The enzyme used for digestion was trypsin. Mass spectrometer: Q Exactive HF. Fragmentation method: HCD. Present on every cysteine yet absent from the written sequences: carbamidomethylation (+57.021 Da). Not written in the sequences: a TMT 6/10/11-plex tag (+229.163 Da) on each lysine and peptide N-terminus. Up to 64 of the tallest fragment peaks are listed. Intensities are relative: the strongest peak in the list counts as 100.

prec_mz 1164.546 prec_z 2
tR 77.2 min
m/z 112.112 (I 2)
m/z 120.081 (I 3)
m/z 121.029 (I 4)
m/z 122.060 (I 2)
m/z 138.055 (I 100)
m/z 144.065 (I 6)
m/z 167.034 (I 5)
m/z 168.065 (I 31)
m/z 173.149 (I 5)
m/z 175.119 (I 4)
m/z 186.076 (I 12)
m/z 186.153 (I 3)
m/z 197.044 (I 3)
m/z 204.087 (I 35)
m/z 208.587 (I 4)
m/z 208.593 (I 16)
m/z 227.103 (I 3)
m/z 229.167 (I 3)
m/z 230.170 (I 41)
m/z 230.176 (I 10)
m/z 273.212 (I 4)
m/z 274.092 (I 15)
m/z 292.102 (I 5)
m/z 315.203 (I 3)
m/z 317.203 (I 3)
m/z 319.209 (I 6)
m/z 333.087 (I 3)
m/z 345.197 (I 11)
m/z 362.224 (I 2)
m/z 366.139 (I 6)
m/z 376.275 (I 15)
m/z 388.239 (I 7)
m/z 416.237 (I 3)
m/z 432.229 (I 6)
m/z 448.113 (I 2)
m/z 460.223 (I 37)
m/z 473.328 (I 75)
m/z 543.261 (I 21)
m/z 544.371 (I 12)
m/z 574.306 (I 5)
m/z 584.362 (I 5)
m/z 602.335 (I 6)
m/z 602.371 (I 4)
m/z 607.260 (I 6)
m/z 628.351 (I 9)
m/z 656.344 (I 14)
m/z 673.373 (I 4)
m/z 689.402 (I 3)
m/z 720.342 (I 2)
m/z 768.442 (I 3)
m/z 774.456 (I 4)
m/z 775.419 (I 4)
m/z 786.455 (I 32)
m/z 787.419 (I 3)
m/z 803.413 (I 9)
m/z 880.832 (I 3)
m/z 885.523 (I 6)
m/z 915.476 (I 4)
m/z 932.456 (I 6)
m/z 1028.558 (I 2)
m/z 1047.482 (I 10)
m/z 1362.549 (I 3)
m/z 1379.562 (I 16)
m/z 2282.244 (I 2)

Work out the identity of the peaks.
immonium F	120.081
intact tag	230.170
a1	317.203
internal DCG	333.087
b1	345.197
y1	376.275
a2	432.229
internal DCGD	448.113
b2	460.223
y2	473.328
b3-CH4SO	543.261
y3-H2O	584.362
y3	602.371
b3	607.260
b4-CH4SO	656.344
y4	689.402
b4	720.342
y5-H2O	768.442
y5	786.455
b5-CH4SO	803.413
y6	885.523
b6-CH4SO	932.456
b7-CH4SO	1047.482
b10-CH4SO	1379.562

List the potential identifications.
DDM(ox)IFEDCGDVPSEPK (0.99)

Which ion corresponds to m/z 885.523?
m/z 885.523 represents y6, namely the last 6 residues (VPSEPK), charge 1+.

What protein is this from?
Sodium/potassium-transporting ATPase subunit beta-1 (ATP1B1, P05026), residues 119 to 134.